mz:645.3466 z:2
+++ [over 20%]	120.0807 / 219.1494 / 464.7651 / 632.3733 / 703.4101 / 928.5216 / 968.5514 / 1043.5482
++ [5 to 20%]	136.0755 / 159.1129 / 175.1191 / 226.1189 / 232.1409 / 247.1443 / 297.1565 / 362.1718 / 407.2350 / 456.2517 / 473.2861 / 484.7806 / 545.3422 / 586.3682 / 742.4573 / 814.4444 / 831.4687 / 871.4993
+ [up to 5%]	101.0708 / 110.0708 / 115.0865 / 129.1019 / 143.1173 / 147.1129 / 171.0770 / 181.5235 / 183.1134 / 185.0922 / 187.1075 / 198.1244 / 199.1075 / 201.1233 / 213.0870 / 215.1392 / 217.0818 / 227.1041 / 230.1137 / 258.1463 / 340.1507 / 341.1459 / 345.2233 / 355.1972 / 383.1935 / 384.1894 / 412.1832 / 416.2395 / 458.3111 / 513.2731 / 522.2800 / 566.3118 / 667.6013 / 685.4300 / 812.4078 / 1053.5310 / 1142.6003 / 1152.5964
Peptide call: FVDPQASSLIGR
Est. probability: 99%
Runners-up: none found
Formula: C57H92N16O18; Bonds covered: 10 of 11; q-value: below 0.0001; Residues whose order the peaks leave open: F1-V2
Peak annotations:
928.5216  y_9
464.7651  y_9^2
1043.5482  y_10
703.4101  y_7
219.1494  a_2
120.0807  F immonium
632.3733  y_6
831.4687  y_8
247.1443  b_2
226.1189  int PQ
362.1718  b_3
545.3422  y_5
456.2517  y_9-17^2
814.4444  y_8-17
232.1409  y_2
175.1191  y_1
297.1565  int PQA
407.2350  y_8-18^2
101.0708  Q immonium
522.2800  y_10^2
412.1832  int DPQA
341.1459  int DPQ
185.0922  int DP-28
458.3111  y_4
345.2233  y_3
213.0870  int DP
198.1244  int PQ-28
513.2731  y_10-18^2
384.1894  int PQAS
416.2395  y_8^2
201.1233  int SL
183.1134  int SL-18

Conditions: organism=Toxoplasma gondii ME49. The study asks how formin 1 (FRM1) in Toxoplasma gondii is positioned at the parasite apex and regulated during the switch from intracellular replication to motility. Proteins bound to beads, likely co-purifying with FRM1, were identified by mass spectrometry; this revealed a complex with a protein methyltransferase. The sample: strain: ME49; extract: in-gel tryptic digest. The peptides come from proteins digested with trypsin. Recorded on Orbitrap Eclipse.